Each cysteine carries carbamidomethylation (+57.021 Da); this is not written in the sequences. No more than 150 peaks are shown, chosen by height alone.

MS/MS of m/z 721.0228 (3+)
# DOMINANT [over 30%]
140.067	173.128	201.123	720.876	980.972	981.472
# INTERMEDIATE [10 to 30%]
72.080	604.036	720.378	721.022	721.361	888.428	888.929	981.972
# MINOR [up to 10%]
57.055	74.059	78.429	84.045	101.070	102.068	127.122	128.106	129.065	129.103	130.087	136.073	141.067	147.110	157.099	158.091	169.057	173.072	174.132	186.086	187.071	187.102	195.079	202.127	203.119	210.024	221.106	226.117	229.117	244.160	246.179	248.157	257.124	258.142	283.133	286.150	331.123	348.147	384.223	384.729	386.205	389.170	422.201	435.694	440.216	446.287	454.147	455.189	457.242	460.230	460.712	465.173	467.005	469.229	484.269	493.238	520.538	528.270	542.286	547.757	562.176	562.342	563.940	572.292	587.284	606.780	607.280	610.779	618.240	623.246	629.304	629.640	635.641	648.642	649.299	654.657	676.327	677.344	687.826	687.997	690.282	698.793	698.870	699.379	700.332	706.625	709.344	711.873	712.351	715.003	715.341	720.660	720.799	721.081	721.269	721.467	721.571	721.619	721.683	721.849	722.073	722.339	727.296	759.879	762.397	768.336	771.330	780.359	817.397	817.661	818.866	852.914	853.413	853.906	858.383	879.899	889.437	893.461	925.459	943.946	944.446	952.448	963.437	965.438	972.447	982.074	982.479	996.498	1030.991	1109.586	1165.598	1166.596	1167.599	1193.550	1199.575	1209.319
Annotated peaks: y1 +K at 147.11 | y1++ at 74.06 | y2 +V at 246.18 | y3++ +V at 173.13 | y4 +T at 446.29 | y7 +DSN at 762.40 | y8 +Y at 925.46 | y9 +A at 996.50 | y10 +I at 1109.59 | y11 +G at 1166.60 | y13++ +NH at 709.34 | y14++ +T at 759.88 | y15++ +D at 817.40 | y16++ +A at 852.91 | y17++ +A at 888.43 | y18++ +Q at 952.45 | y19++ +G at 980.97 | b2 +TV at 201.12 | b3 +G at 258.14 | b4 +Q at 386.21 | b5 +A at 457.24 | b6 +A at 528.27 | b9 +DTN at 858.38 | b14++ at 700.33 | y1-H2O at 129.10 | y1-NH3 at 130.09 | y17-NH3++ at 879.90 | y18-NH3++ at 943.95 | y19-NH3++ at 972.45 | b5-NH3 at 440.22 | precursor-H2O+++ at 715.00 | precursor+++ at 721.02 | int. GQ-CO at 158.09 | int. GQ at 186.09 | int. AD at 187.07 | int. GQA at 257.12 | int. DTN at 331.12 | imm(V) at 72.08 | imm(Q-NH3) at 84.05 | imm(Q) at 101.07 | imm(Y) at 136.07 | b2 13C at 202.13 | precursor-H2O+++ 13C at 715.34 | precursor+++ 13C at 721.36 | y16++ 13C at 853.41 | y17++ 13C at 888.93 | y17++ 13C2 at 889.44 | y18-NH3++ 13C at 944.45 | y19++ 13C at 981.47 | y19++ 13C2 at 981.97 | y19++ 13C3 at 982.48 | y11 13C at 1167.60
Putative IDs:
1) TVGQAADTNHGIAYDSNTVVK	high
Modified residues: none
Formula: C91H145N27O34
Precursor mass error: +0.9 ppm
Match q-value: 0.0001
Source protein: Malate dehydrogenase (mdhA, I3R8Y0)
Residues the ladder does not order: T1-V2, D15-N17

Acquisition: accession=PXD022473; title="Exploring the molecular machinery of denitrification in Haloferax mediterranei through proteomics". Source species: Haloferax mediterranei ATCC 33500. Recorded for this sample: strain: R-4 (ATCC 33500); material: membrane fraction (detergent micelles); genotype: wild type; treatment: anaerobic with 50 mM nitrate (denitrifying); time: 6 days anaerobic incubation; medium: 20% salt water with 0.5% yeast extract; extract: Triton X-100 solubilised membrane proteins; method: reversed-phase peptide LC, positive ESI QTOF, Auto MS/MS. Proteolysis was carried out with trypsin. The peptide ions were fragmented by CID.